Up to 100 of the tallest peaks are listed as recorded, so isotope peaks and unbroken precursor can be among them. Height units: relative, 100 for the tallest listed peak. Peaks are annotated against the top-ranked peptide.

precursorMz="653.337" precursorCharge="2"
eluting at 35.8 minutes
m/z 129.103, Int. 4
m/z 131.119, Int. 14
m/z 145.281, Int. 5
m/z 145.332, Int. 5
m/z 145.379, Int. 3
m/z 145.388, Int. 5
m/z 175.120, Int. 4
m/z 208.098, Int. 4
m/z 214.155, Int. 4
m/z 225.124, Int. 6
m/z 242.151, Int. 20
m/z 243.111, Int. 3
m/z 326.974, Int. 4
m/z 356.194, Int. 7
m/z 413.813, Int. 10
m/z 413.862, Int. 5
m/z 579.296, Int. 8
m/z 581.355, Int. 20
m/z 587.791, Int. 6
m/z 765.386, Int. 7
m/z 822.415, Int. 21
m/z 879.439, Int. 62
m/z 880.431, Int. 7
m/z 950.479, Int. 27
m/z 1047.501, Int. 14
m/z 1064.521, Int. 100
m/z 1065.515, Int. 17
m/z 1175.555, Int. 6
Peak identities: 175.12 is y1 +R, 579.30 is y4 +M[Dioxidation]IQ, 822.42 is y7 +GSV, 879.44 is y8 +G, 950.48 is y9 +A, 1064.52 is y10 +N, 242.15 is b2 +IQ, 356.19 is b3 +N, 1047.50 is y10-NH3, 1175.56 is y11-NH3, 587.79 is y11-H2O++, 225.12 is b2-NH3, 214.16 is a2, 243.11 is internal-QN, 1065.52 is y10 iso1
Peptide candidates:
#1 IQNAGGSVM[Dioxidation]IQR [good]
Modified residues: dioxidation on M9

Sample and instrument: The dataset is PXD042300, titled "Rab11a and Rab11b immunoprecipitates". The biological material was derived from Homo sapiens. Digest: trypsin. Fragmentation: HCD; instrument: Q Exactive HF.